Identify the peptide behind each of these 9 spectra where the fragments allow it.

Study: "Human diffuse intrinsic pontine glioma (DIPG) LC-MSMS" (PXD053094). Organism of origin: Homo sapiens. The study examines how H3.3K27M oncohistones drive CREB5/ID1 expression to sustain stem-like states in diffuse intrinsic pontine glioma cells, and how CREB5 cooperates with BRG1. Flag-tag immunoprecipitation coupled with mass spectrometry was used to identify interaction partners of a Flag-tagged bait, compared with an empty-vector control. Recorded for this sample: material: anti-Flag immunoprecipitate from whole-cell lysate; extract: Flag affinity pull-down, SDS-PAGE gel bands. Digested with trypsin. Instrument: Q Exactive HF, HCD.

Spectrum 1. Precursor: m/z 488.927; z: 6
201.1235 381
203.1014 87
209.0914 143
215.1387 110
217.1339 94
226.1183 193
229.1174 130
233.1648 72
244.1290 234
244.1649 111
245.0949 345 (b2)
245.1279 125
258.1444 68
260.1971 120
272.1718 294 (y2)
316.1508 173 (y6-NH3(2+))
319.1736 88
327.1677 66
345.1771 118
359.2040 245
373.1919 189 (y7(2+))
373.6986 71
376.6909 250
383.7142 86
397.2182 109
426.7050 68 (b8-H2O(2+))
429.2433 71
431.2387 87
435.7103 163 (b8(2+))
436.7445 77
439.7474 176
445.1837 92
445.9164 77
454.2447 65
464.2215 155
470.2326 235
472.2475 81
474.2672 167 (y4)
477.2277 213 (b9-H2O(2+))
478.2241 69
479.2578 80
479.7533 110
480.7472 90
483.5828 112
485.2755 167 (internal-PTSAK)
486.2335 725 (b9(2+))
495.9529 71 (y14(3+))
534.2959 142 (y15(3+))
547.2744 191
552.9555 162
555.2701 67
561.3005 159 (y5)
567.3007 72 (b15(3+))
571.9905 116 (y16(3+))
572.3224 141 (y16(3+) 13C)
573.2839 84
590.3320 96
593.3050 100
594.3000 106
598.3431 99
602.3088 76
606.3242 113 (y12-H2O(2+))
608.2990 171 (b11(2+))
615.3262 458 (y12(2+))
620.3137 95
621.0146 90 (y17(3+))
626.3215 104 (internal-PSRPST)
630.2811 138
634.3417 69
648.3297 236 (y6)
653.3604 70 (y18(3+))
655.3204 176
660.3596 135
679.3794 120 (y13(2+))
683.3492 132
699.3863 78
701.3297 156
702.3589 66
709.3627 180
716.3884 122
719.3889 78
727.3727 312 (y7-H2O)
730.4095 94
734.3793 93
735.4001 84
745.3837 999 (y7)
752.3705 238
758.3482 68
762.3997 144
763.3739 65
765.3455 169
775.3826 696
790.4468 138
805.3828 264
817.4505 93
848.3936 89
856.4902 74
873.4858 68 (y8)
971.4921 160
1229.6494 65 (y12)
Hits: {"PM[Oxidation]PSRPSTTPFIDKKPTSAKPSSTTPR": 0.95}
Mods: oxidation on M2
Order taken from the database: P1-M2, P3-T8, P16-A19, P26-R27

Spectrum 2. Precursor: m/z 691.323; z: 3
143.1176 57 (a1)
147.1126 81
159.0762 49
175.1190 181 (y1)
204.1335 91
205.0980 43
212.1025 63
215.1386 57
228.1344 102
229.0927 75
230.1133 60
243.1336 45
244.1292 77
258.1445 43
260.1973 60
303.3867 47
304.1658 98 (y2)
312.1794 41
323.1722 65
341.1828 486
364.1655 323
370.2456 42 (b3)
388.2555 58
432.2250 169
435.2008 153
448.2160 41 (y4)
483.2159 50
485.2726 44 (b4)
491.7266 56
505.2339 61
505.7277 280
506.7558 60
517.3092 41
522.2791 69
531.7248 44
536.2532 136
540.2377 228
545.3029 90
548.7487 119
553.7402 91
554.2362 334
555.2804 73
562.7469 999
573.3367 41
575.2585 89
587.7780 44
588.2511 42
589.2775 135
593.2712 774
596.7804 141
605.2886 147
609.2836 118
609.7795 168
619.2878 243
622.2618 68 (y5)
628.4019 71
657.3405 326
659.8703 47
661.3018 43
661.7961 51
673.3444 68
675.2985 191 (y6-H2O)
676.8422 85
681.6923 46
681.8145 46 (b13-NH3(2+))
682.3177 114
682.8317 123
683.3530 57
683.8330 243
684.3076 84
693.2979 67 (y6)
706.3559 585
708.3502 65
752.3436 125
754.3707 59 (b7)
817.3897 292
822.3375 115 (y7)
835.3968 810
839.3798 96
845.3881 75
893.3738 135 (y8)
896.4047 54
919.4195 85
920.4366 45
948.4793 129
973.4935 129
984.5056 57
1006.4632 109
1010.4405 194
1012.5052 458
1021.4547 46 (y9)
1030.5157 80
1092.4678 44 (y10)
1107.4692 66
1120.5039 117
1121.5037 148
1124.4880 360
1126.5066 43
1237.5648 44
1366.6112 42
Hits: {"[Carbamidomethyl]-IKADPDGPEAQAEAC[Propionamide]SGER": 0.40}

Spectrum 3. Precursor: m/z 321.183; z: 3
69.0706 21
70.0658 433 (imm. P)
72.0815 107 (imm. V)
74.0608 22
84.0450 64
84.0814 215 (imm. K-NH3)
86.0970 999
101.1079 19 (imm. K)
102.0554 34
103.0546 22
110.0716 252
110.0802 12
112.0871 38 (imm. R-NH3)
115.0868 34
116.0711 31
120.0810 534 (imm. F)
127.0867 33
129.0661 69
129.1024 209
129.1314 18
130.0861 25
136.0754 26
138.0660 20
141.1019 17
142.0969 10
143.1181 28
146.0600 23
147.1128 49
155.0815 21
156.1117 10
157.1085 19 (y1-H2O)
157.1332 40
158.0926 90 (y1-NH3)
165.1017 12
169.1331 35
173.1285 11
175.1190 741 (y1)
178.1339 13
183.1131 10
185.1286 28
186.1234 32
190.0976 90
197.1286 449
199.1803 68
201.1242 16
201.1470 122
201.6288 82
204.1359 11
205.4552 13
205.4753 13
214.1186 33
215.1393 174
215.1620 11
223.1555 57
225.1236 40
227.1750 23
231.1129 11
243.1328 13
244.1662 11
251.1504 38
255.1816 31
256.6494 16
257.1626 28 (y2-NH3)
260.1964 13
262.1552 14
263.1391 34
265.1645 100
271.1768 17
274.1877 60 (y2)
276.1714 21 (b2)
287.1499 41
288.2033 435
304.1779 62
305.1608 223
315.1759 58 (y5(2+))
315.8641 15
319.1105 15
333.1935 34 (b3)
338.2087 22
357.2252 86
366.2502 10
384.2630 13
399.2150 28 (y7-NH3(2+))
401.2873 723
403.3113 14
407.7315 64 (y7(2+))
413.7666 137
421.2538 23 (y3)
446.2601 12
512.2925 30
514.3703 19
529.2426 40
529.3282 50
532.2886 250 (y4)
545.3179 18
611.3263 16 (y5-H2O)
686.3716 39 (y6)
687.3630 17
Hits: {"FKGPE[Dehydrated]FVR": 0.90}
Mods: dehydration on E5
Order taken from the database: none

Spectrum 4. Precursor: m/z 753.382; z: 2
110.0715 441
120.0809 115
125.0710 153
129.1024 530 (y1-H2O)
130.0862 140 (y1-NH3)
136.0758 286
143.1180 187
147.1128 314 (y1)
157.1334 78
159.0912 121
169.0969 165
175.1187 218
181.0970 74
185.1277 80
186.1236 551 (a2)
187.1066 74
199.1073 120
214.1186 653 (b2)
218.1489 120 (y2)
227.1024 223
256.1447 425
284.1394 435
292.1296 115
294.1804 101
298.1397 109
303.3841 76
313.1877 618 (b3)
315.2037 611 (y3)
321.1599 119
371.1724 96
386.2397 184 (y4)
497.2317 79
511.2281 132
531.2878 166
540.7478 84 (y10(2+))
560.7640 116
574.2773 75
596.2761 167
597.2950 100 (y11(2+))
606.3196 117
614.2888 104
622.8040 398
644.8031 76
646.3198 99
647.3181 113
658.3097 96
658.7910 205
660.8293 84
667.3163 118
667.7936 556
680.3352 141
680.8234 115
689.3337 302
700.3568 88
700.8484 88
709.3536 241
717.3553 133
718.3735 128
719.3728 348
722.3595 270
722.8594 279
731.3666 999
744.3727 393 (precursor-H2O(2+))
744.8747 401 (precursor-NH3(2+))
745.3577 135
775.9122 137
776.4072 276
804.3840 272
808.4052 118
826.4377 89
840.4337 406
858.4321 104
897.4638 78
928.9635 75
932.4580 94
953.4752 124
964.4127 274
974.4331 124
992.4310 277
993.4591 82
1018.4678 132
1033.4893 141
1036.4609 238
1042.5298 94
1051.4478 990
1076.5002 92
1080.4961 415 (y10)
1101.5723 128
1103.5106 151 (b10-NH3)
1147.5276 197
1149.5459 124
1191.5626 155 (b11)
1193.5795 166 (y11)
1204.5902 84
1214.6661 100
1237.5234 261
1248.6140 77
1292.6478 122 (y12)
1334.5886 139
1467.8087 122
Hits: {"NVVLPTETEVAPAK with a calcium ion in place of two protons (+37.947 Da); the site is not settled": 0.90}

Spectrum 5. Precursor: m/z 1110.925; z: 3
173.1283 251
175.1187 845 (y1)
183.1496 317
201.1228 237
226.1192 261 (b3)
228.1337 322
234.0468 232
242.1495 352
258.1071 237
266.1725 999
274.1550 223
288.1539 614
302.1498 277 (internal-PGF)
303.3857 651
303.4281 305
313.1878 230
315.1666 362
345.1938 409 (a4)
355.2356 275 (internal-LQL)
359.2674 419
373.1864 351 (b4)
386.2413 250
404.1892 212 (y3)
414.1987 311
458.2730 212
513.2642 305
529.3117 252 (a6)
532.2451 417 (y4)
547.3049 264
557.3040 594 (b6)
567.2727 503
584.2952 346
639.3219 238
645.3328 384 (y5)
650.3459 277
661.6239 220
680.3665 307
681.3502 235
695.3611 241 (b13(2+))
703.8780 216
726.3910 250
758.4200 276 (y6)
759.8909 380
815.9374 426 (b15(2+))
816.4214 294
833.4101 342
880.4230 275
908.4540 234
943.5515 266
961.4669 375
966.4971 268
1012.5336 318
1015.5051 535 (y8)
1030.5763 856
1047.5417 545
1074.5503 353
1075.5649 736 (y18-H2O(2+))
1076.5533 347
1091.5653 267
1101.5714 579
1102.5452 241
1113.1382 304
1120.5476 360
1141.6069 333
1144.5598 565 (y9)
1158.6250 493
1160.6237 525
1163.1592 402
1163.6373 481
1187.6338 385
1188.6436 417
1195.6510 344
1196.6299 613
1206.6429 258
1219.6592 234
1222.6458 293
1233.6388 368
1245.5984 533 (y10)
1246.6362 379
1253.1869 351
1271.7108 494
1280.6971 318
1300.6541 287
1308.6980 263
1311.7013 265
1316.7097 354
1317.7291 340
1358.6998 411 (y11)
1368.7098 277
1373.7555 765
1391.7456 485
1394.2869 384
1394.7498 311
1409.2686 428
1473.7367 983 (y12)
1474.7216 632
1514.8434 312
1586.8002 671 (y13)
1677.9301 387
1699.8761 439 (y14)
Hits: {"APGFALPELEHNLQLLIDLTEQEIIQNDR at M+1": 0.75, "APGFALPELEHN[Deamidated]LQLLIDLTEQEIIQNDR": 0.05, "APGFALPELEHNLQ[Deamidated]LLIDLTEQEIIQNDR": 0.05}

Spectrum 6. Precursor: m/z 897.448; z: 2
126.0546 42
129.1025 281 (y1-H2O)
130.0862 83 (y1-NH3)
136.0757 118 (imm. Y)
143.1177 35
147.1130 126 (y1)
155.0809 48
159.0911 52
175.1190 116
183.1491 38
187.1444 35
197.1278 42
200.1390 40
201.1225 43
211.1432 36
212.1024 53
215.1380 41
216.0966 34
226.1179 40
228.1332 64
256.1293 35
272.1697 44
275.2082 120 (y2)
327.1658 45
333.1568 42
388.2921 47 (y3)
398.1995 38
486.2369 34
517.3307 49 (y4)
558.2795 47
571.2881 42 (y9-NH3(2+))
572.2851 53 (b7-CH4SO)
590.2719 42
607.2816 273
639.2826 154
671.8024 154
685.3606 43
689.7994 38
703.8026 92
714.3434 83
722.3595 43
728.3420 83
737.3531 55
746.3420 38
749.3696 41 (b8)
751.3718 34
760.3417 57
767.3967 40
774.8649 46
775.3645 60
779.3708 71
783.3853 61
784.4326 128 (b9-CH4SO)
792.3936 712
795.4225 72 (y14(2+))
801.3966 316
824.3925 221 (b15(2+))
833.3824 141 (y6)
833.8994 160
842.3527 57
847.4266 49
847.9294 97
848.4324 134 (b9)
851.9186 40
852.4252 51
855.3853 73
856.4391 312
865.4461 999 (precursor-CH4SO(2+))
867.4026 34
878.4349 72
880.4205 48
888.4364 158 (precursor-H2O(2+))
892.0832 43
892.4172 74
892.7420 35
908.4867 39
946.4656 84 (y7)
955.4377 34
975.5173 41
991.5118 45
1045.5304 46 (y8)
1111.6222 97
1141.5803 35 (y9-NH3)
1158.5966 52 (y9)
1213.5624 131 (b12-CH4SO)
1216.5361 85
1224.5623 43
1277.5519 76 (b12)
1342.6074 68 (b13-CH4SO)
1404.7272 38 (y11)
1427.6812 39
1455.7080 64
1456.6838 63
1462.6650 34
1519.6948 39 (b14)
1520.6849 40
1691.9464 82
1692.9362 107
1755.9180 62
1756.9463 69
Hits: {"GM[Oxidation]GGAFVLVLYDEIKK plus a calcium ion in place of two protons (+37.947 Da), site not determined": 0.45, "GM[Oxidation]GGAFVLVLYDELKK with a calcium ion in place of two protons (+37.947 Da) (unlocalised)": 0.45}
Mass alone cannot separate the I and L versions.

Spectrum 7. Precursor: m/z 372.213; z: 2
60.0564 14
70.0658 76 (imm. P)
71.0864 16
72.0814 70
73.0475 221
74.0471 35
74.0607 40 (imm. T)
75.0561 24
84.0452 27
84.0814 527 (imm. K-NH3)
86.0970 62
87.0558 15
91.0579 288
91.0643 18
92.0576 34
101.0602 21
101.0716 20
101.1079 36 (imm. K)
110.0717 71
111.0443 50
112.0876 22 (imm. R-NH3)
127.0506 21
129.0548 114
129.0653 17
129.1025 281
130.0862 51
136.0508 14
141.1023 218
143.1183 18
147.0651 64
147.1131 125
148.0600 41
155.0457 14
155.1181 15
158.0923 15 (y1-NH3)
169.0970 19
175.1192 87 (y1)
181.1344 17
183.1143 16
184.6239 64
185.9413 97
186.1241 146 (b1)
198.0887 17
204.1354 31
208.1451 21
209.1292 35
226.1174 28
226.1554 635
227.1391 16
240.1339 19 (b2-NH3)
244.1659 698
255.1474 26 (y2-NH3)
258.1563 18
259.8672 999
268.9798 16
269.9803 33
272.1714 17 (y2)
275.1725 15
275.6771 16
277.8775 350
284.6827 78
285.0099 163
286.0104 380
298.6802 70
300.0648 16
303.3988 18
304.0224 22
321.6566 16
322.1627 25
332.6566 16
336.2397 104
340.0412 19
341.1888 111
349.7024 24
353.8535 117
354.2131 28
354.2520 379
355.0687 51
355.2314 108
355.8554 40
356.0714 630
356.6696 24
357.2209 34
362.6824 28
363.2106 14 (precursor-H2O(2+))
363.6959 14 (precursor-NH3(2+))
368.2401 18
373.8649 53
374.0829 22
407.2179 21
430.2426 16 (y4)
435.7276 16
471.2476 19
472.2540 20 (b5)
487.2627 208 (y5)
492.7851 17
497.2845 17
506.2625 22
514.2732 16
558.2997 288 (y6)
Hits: {"[Carbamidomethyl]-KAGGTPR": 0.40}

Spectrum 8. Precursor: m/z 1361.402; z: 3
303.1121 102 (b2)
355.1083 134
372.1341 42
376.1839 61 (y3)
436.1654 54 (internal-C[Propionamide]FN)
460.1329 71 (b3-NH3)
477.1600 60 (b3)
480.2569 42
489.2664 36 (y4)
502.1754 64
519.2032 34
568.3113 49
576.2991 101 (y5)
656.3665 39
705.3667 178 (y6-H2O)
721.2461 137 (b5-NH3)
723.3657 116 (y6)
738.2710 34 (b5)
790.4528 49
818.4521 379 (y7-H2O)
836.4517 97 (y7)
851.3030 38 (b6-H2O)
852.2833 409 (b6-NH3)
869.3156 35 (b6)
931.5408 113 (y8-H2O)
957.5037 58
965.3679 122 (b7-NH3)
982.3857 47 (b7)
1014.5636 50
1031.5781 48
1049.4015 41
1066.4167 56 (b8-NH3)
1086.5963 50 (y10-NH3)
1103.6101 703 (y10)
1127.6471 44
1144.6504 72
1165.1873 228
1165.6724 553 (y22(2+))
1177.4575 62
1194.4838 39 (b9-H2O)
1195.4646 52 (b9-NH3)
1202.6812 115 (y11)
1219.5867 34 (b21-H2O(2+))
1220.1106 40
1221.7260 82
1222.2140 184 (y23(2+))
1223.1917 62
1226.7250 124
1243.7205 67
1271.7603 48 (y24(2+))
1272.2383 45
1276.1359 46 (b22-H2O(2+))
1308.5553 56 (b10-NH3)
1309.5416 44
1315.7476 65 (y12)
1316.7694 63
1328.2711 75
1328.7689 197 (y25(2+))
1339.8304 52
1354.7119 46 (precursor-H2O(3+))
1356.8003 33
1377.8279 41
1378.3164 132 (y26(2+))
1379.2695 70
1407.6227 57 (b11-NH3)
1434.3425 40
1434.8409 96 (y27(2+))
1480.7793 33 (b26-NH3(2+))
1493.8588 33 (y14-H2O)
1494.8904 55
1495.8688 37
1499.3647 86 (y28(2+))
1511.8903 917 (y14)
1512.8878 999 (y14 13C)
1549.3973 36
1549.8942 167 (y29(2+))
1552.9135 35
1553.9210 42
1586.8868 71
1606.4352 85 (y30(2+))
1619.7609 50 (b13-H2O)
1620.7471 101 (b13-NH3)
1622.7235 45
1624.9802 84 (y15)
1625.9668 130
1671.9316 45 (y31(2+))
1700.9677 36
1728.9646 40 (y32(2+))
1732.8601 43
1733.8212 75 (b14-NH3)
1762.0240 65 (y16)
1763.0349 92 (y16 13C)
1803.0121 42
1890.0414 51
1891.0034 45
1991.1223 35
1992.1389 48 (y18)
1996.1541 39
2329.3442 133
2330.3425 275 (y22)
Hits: {"QC[Propionamide]C[Propionamide]FNMLTELVNVLPGALTQ[Deamidated]HIPVLVPGIIFSLNDK at M+2": 0.65, "QC[Propionamide]C[Propionamide]FNMLTELVN[Deamidated]VLPGALTQHIPVLVPGIIFSLNDK at M+2": 0.20}

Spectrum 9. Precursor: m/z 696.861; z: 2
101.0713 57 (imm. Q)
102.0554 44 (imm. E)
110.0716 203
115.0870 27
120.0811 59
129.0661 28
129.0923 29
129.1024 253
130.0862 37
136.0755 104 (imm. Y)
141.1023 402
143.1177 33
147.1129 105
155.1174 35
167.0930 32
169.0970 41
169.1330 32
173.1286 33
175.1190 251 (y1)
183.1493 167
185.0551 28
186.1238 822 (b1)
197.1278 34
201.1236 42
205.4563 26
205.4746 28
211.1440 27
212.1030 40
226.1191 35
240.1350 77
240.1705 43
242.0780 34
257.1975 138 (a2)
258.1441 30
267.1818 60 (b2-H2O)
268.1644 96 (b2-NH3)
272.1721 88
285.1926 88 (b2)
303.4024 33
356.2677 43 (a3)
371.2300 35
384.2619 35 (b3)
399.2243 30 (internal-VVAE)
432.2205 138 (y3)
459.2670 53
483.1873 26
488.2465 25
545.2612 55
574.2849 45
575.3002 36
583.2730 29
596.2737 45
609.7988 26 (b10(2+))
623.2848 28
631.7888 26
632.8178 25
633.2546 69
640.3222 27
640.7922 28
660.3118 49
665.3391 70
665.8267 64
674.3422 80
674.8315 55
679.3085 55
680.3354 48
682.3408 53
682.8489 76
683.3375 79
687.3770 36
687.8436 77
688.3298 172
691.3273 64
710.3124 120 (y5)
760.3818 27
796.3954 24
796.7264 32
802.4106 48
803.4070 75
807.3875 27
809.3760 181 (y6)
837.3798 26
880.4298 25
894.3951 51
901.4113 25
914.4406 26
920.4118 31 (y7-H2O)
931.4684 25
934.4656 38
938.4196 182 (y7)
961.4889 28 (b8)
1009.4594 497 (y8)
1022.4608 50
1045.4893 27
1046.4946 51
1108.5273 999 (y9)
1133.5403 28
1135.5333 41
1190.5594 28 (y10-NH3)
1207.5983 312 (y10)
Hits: {"[Carbamidomethyl]-KVVAEVYDQER": 0.90}
Mods: carbamidomethylation on the N-terminus
Order taken from the database: Y7-D8, Q9-E10